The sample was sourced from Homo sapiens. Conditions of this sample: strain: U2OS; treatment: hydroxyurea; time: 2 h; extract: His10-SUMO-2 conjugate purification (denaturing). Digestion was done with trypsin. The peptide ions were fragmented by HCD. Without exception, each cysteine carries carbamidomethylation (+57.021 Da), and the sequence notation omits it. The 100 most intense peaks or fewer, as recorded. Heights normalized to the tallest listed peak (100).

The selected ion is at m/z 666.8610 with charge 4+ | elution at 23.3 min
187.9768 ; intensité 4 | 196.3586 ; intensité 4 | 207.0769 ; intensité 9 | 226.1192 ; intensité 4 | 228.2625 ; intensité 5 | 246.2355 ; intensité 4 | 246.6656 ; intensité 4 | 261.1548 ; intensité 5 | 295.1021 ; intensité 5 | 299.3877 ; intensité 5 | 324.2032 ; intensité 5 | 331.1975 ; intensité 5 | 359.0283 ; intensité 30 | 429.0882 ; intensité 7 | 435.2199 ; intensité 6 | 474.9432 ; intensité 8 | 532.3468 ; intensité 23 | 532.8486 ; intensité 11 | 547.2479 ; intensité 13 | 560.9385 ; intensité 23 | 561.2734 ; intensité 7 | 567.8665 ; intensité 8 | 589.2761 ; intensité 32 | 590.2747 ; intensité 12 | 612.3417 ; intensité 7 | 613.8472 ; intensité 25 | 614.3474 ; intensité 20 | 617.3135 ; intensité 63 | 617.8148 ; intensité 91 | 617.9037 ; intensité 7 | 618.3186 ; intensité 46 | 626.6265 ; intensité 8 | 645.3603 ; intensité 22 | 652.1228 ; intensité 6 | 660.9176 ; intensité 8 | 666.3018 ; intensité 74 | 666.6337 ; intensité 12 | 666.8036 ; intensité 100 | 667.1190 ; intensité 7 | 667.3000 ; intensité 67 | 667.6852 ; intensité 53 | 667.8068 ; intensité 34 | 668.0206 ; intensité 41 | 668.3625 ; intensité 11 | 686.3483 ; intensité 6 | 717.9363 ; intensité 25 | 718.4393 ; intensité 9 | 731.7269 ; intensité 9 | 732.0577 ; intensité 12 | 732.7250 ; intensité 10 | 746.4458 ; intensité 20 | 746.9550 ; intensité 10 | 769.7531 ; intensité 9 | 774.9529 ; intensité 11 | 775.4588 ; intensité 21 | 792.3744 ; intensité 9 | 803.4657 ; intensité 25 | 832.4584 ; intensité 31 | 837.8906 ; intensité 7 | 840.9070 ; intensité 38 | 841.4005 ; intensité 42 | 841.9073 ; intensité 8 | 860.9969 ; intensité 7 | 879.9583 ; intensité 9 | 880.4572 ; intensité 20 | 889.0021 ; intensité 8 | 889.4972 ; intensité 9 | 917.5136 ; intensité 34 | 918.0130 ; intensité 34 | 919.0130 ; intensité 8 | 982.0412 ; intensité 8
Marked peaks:
918.0130 → y21++ M+1
917.5136 → y21++
803.4657 → y17++
717.9363 → y14++
532.3468 → y9++
746.4458 → y15++
732.0577 → y24+++ M+1
532.8486 → y9++ M+1
774.9529 → y16++
718.4393 → y14++ M+1
731.7269 → y24+++
889.4972 → y20++ M+1
567.8665 → y10++
660.9176 → y12++
982.0412 → y22++
889.0021 → y20++
Match: VASTLTEEGGGGGGGGGSVAPKPPRGRKK, high, 90%
Calculated monoisotopic mass: 2663.4103 Da
Share of listed intensity explained: 18%
Precursor neutral mass: 2663.415 Da
Stretches of unproven order: V1-L5, T6-E7, S18-V19, P21-K29